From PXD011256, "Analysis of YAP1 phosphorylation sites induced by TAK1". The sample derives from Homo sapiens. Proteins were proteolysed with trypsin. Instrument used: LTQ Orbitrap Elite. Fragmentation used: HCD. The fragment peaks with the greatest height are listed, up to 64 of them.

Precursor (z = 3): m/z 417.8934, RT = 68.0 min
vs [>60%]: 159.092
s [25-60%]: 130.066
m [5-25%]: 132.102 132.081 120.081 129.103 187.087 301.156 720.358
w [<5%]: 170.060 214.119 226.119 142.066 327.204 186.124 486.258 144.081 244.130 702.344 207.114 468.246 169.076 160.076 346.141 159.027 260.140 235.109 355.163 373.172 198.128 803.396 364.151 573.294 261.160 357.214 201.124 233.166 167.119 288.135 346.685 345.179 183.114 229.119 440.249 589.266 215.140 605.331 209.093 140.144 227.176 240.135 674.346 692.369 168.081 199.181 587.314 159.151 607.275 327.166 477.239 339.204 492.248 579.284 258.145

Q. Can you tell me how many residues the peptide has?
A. Peptide length = 10 residues.

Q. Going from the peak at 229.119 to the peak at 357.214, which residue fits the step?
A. The step is 128.095; lysine (K) has residue mass 128.095 and matches it.

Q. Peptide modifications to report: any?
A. Nope.

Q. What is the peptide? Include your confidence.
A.
  LDKESFLTWL, probability 0.98

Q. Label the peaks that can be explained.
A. 120.081 = Imm-F, 132.102 = y1, 159.092 = Imm-W, 201.124 = a2, 207.114 = int. SF-CO, 215.140 = int. LT, 229.119 = b2, 233.166 = int. FL-CO, 235.109 = int. SF, 240.135 = int. KE-H2O, 244.130 = int. DK, 258.145 = int. KE, 260.140 = int. TW-CO, 261.160 = int. FL, 288.135 = int. TW, 327.166 = int. KES-H2O, 339.204 = b3-H2O, 345.179 = int. KES, 346.141 = int. ESF-H2O, 355.163 = int. DKE-H2O, 357.214 = b3, 364.151 = int. ESF, 373.172 = int. DKE, 468.246 = b4-H2O, 477.239 = int. ESFL, 486.258 = b4, 492.248 = int. KESF, 573.294 = b5, 702.344 = b6-H2O, 720.358 = b6

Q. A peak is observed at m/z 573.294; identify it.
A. The ion b5 gives the peak at m/z 573.294; it corresponds to the first 5 residues (LDKES), charge 1+.

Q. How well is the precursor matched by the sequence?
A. +2.9 ppm, based on a calculated m/z of 417.8922.

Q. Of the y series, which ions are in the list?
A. y1.

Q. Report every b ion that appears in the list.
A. b2, b3, b4, b5 and b6.